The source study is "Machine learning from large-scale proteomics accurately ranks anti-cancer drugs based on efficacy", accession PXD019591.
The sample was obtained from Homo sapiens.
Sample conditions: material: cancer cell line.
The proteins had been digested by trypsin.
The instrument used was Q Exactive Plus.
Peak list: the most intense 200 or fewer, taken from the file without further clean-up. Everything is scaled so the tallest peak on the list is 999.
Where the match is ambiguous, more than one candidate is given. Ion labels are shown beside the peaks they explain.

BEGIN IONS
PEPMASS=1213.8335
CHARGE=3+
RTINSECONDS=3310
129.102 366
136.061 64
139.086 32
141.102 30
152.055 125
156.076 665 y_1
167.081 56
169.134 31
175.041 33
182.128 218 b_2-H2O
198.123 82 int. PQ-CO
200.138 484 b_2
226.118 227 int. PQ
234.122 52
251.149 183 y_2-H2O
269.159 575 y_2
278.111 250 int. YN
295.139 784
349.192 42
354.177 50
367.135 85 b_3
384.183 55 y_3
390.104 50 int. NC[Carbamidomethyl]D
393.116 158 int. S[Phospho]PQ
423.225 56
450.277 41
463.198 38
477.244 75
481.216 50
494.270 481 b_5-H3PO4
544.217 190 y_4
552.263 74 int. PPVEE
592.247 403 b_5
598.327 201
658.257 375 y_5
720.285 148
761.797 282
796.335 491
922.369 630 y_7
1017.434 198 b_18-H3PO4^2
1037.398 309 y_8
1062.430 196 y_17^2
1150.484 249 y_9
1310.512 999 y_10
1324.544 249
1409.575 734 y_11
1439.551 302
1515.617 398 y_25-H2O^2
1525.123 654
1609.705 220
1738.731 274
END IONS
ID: AKS[Phospho]PQPPVEEEDEHFDDTVVC[Carbamidomethyl]LDTYNC[Carbamidomethyl]DLH
Match confidence: confident, 99%
Modified residues: phosphorylation on S3, carbamidomethylation on C21 and carbamidomethylation on C27 | Molecular formula: C151H224N39O60PS2 | Cleavages seen: 14 of 29 | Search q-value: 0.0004 | Source protein: Heterogeneous nuclear ribonucleoprotein U (HNRNPU, Q00839) | Specificity: one end was not made by the enzyme